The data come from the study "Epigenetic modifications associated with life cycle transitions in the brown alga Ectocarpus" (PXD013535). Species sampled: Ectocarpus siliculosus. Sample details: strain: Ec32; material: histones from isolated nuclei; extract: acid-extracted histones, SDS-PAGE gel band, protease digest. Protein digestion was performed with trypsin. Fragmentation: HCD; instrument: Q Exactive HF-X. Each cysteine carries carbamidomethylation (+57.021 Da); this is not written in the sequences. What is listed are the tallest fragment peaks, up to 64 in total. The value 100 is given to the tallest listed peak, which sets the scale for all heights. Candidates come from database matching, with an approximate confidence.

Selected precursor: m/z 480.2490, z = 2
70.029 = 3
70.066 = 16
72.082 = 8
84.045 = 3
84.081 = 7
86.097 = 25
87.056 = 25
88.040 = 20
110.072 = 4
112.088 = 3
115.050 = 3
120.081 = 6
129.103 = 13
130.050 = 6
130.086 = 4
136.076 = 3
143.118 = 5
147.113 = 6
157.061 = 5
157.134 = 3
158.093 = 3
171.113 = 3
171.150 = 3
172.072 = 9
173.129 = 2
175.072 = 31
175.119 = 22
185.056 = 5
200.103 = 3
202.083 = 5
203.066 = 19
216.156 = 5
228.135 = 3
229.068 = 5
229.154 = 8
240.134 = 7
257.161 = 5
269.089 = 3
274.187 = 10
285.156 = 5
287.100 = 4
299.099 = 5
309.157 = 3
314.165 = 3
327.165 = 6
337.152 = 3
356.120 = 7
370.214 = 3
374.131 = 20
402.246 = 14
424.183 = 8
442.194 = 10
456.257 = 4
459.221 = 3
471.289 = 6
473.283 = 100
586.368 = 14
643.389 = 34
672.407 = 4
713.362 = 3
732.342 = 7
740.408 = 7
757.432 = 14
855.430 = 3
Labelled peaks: {"y_1": 175.12, "y_2": 274.19, "y_3": 402.25, "y_4": 473.28, "y_5": 586.37, "y_6": 643.39, "y_7": 757.43, "b_2": 203.07, "b_4": 374.13, "y_1-NH3": 158.09, "y_2-NH3": 257.16, "y_4-NH3": 456.26, "y_7-NH3": 740.41, "b_2-H2O": 185.06, "b_3-H2O": 299.10, "b_4-H2O": 356.12, "a_1": 88.04, "a_2": 175.07, "internal GI-CO": 143.12, "internal GI": 171.11, "internal NG": 172.07, "internal AQ": 200.10, "internal SN": 202.08, "internal QV": 228.14, "internal NGI": 285.16, "V immonium": 72.08, "Q-NH3 immonium": 84.05, "L/I immonium": 86.10, "N immonium": 87.06, "R-NH3 immonium": 112.09}
Proposed peptide: DSNGIAQVR 99%
Modifications: none
Chemical formula: C38H66N14O15
Monoisotopic mass: 958.4832 Da
Precursor mass error: +0.2 ppm
Bond coverage: 7 of 8
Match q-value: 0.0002
Protein match: Small ribosomal subunit protein uS15 N-terminal domain-containing protein (Esi_0133_0088, D7FJH0)
Location: 86-94
Taxon: Ectocarpus siliculosus